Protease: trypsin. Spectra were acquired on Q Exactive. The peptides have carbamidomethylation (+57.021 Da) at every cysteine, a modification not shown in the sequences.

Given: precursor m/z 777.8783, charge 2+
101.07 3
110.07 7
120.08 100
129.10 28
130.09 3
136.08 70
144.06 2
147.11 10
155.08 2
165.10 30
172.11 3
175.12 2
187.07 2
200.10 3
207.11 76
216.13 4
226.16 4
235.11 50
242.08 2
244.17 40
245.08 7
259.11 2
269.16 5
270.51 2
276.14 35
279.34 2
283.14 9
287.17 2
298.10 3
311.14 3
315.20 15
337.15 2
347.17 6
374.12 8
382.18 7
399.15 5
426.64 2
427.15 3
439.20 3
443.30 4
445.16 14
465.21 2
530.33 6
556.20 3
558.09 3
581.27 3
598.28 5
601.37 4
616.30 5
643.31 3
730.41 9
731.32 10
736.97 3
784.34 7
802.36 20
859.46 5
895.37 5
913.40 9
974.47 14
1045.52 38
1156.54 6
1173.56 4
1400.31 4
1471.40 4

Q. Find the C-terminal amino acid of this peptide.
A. K (lysine).

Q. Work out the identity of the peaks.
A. y1 +K 147.11, y2 +P 244.17, y3 +A 315.20, y4 +K 443.30, y5 +S 530.33, y6 +A 601.37, y7 +E 730.41, y8 +E 859.46, y9 +D 974.47, y10 +A 1045.52, b2 +AY 235.11, b3 +F 382.18, b5 +QA 581.27, y1-H2O 129.10, y1-NH3 130.09, y2-H2O 226.16, y11-NH3 1156.54, a2 207.11, internal QA-CO 172.11, internal AD 187.07, internal QA 200.10, internal SK 216.13, internal DE 245.08, internal ASK-H2O 269.16, internal FQ 276.14, internal YF-CO 283.14, internal ASK 287.17, internal YF 311.14, internal FQA 347.17, internal DEE 374.12, internal YFQ 439.20, internal ADEE 445.16, Q immonium 101.07, F immonium 120.08, Y immonium 136.08

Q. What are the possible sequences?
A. AYFQADEEASKAPK - 0.99

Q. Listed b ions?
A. b2, b3 and b5.

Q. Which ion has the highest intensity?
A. m/z: 120.08 | Ion: F immonium | Description: the immonium ion of phenylalanine

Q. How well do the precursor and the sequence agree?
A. The computed m/z is 777.8754; the error is therefore +3.8 ppm.